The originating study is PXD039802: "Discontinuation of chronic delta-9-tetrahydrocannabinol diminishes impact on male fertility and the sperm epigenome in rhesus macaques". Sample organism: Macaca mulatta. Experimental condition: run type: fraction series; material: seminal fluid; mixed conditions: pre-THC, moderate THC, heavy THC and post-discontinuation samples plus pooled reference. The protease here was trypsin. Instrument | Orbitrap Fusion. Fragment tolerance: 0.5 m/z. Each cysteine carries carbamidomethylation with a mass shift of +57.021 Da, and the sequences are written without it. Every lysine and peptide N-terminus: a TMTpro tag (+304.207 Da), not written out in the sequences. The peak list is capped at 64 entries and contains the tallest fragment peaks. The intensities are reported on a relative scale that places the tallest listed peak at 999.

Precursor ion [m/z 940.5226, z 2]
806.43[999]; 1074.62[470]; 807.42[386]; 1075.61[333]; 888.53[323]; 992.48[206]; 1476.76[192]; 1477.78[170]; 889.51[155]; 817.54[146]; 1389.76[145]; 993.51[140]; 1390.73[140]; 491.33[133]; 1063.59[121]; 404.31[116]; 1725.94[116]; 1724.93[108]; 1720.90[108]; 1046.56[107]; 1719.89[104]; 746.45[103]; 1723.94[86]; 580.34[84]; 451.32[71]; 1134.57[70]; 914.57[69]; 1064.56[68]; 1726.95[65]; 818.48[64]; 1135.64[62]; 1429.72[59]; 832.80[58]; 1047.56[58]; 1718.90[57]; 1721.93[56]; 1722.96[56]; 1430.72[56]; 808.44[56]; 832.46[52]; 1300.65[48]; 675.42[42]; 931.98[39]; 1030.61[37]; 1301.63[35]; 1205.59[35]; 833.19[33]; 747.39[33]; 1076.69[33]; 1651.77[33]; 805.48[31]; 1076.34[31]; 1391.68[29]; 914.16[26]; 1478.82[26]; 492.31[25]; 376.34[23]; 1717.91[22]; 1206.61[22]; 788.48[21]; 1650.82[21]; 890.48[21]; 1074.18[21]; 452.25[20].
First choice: VSPSAAAWPEEK [0.99]
Modifications: only the fixed ones | Formula: C73[13C]14H136N16[15N]4O25 | Mass error: -1.6 ppm | Explained intensity: 78% | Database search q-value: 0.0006 | From protein: Glutaminyl-peptide cyclotransferase (QPCT, G7N9U7) | Position in protein: 29-40 | Species: Macaca mulatta | Neutral mass: 1879.031 Da | Peptide ends: one end was not made by the enzyme | Residues whose order the peaks leave open: P3-S4, P9-E10
Annotated peaks:
806.43[999] <y4>; 1074.62[470] <b8>; 807.42[386] <y4 isotope>; 1075.61[333] <b8 isotope>; 888.53[323] <b7>; 992.48[206] <y5>; 1476.76[192] <y11>; 1477.78[170] <y11 isotope>; 889.51[155] <b7 isotope>; 817.54[146] <b6>; 1389.76[145] <y10>; 993.51[140] <y5 isotope>; 1390.73[140] <y10 isotope>; 491.33[133] <b2>; 1063.59[121] <y6>; 404.31[116] <b1>; 1725.94[116] <?>; 1724.93[108] <?>; 1720.90[108] <?>; 1046.56[107] <y6-NH3 or a8>; 1719.89[104] <?>; 746.45[103] <b5>; 1723.94[86] <?>; 580.34[84] <y2>; 451.32[71] <y1>; 1134.57[70] <y7>; 914.57[69] <?>; 1064.56[68] <y6 isotope>; 1726.95[65] <?>; 818.48[64] <b6 isotope>; 1135.64[62] <y7 isotope>; 1429.72[59] <b11>; 832.80[58] <?>; 1047.56[58] <?>; 1718.90[57] <?>; 1721.93[56] <?>; 1722.96[56] <?>; 1430.72[56] <b11 isotope>; 808.44[56] <?>; 832.46[52] <?>; 1300.65[48] <b10>; 675.42[42] <b4>; 931.98[39] <?>; 1030.61[37] <?>; 1301.63[35] <b10 isotope>; 1205.59[35] <y8>; 833.19[33] <?>; 747.39[33] <b5 isotope>; 1076.69[33] <?>; 1651.77[33] <?>; 805.48[31] <?>; 1076.34[31] <?>; 1391.68[29] <?>; 914.16[26] <?>; 1478.82[26] <?>; 492.31[25] <b2 isotope>; 376.34[23] <a1>; 1717.91[22] <?>; 1206.61[22] <y8 isotope>; 788.48[21] <y4-H2O>; 1650.82[21] <?>; 890.48[21] <?>; 1074.18[21] <?>; 452.25[20] <y1 isotope>.